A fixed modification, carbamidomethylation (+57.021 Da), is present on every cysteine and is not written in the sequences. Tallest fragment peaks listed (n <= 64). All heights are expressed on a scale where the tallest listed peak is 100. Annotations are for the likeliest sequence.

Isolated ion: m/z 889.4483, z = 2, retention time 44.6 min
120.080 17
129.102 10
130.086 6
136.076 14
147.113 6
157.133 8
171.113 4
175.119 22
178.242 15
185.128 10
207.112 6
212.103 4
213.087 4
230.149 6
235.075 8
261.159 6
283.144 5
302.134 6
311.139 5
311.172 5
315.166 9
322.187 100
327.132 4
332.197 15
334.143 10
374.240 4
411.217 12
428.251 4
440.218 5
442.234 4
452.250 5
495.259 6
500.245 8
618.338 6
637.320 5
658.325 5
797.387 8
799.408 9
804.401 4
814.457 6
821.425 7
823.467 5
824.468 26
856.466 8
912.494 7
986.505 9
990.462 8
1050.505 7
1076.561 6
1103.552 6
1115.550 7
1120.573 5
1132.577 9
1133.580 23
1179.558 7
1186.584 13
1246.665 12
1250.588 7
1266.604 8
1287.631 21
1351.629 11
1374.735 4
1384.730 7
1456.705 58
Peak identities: 322.187 is y2; 1456.705 is b12; 175.119 is y1; 120.080 is imm. F; 332.197 is b3; 136.076 is imm. Y; 185.128 is b2; 500.245 is internal-DERV; 1266.604 is y10-17; 157.133 is a2; 990.462 is y8-17; 797.387 is y12^2; 821.425 is y6; 1103.552 is y9-17; 495.259 is b4; 261.159 is internal-IF; 283.144 is internal-FY-28; 1120.573 is y9; 311.139 is internal-FY; 658.325 is b5; 440.218 is internal-YYI; 327.132 is internal-YY; 804.401 is y6-17
First choice: AIFYYIADERVDFR [0.99]
Formula: C84H120N20O23
Intensity explained: 49%
Cleavages seen: 7 of 13
Order taken from the database: A1-I2, I6-D8, E9-D12

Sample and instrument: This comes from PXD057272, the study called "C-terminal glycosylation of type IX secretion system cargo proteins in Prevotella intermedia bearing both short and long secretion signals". The sample is from Prevotella intermedia ATCC 25611 = DSM 20706. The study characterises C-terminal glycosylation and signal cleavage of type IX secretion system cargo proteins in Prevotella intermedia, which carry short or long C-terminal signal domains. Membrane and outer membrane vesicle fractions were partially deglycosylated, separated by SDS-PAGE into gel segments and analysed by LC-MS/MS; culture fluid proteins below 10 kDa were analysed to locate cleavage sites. Recorded for this sample: strain: ATCC 25611; medium: brain-heart infusion and tryptic soy broth with hemin, vitamin K and cysteine; time: 24 h growth. The proteins were cleaved with trypsin. Measurements were performed with Orbitrap Fusion Lumos as the instrument.